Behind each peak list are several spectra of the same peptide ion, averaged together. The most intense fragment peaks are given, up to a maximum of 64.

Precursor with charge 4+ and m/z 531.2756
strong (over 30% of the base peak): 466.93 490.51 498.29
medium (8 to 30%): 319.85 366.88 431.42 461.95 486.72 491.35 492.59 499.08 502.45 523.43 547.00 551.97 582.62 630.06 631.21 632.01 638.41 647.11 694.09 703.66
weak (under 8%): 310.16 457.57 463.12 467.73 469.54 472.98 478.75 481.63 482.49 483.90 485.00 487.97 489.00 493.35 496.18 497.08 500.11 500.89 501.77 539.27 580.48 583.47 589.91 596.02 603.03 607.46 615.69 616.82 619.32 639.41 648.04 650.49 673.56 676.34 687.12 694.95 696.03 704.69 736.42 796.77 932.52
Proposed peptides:
1. HSHAGELEALGGVKPAVLT[Phospho]R (confident)
Calculated monoisotopic mass: 2121.0732 Da; Bonds covered: 8 of 19; Stretches of unproven order: H1-E6, G12-V13, P15-R20
Peaks accounted for: 736.42 = y6; 596.02 = y11++; 696.03 = y13++; 619.32 = b6; 366.88 = b7++; 431.42 = b8++; 932.52 = b9; 466.93 = b9++; 523.43 = b10++; 551.97 = b11++; 630.06 = b13++; 694.09 = b14++; 638.41 = y6-H3PO4; 319.85 = y6-H3PO4++; 461.95 = y9-H3PO4++; 547.00 = y11-H3PO4++; 582.62 = y12-H3PO4++; 647.11 = y13-H3PO4++; 703.66 = y14-H3PO4++; 490.51 = y10-H3PO4++ or b5

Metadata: The analysed material came from Plasmodium falciparum. How were the ions fragmented? By CID. The fragment scans are low resolution (about ±0.5 m/z).